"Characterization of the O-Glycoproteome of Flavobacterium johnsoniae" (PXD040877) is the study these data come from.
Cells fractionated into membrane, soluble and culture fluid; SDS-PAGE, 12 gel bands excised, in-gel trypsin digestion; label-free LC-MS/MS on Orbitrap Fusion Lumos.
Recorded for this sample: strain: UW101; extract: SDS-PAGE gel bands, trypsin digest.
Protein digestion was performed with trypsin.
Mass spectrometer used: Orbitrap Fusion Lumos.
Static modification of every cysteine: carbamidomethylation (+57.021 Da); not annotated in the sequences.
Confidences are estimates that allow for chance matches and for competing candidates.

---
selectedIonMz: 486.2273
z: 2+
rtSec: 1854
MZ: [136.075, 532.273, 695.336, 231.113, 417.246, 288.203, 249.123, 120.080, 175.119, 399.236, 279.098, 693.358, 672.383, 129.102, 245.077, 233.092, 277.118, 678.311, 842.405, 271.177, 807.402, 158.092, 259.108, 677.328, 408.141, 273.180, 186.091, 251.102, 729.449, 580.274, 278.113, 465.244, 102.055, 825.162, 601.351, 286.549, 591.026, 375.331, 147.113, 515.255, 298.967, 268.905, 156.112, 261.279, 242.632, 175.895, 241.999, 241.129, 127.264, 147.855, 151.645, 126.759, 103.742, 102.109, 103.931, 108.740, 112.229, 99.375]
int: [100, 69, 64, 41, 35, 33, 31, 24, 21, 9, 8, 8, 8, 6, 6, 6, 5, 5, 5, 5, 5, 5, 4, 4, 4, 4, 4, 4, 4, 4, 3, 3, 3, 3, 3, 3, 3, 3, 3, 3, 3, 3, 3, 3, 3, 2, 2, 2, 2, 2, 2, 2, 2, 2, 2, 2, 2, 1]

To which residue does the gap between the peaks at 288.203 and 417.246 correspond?
Gap 129.043: glutamate (E), residue mass 129.043.

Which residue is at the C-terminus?
It is arginine (R).

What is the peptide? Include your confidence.
EFYDELR
Confidence: 99%
Other candidates: none found

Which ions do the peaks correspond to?
102.055 a1, 120.080 imm. F, 136.075 imm. Y, 158.092 y1-NH3, 175.119 y1, 245.077 int DE, 249.123 a2, 251.102 int YD-CO, 259.108 b2-H2O, 271.177 y2-NH3, 277.118 b2, 279.098 int YD, 288.203 y2, 399.236 y3-H2O, 408.141 int YDE, 417.246 y3, 532.273 y4, 677.328 y5-H2O, 678.311 y5-NH3, 695.336 y5, 842.405 y6

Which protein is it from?
Endonuclease/exonuclease/phosphatase (Fjoh_0074, A5FNW0), residues 848 to 854.